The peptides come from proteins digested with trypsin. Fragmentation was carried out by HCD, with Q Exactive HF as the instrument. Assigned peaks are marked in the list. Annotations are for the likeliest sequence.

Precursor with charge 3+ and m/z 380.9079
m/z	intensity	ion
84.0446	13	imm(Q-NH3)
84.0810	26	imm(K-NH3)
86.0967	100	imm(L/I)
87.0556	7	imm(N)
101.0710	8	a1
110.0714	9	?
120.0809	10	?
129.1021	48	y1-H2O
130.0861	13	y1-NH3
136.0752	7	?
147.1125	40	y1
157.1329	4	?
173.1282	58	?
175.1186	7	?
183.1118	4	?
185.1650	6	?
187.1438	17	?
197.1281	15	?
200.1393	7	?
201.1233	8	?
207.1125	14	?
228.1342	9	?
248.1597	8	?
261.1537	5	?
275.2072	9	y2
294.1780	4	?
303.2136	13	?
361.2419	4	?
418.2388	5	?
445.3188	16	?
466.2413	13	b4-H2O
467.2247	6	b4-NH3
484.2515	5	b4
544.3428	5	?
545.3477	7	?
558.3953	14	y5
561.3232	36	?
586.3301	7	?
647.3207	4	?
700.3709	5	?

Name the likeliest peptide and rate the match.
  QLNQVLGIKK - 99%